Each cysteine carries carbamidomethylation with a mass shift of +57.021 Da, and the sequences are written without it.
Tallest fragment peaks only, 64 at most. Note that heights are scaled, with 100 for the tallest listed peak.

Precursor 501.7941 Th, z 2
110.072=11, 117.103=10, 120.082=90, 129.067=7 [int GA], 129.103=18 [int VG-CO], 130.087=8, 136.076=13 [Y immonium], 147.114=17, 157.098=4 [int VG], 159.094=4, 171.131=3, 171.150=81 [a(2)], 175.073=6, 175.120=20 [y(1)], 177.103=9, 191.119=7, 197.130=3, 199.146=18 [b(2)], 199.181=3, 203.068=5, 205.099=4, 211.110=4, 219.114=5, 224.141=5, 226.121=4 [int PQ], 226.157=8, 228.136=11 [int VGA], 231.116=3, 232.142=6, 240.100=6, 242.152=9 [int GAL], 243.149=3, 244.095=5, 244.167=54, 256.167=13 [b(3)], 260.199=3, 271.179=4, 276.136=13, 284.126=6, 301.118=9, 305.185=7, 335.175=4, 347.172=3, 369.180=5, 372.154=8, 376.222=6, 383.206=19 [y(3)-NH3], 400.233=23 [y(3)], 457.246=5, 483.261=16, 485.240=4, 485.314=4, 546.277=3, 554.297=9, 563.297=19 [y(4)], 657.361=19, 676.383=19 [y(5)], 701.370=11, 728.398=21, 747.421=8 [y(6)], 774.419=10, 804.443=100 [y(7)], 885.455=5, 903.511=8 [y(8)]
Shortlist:
1. VVGALYPQR: 99%
Monoisotopic mass: 1001.5658 Da; Mass error: +7.8 ppm; Cleavages seen: 7 of 8; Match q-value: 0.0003; From protein: Eukaryotic translation initiation factor 3 subunit A (A0A8R2APM8); Protein positions: 537-545; Neutral mass: 1001.574 Da; Stretches of unproven order: P7-Q8

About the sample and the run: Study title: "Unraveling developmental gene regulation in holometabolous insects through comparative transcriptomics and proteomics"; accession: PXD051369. This sample is of Bombyx mori origin. Experimental condition: material: whole animal; time: egg, freshly laid (white); stage: egg. Cleaved with trypsin. These are HCD spectra acquired on Orbitrap Exploris 480.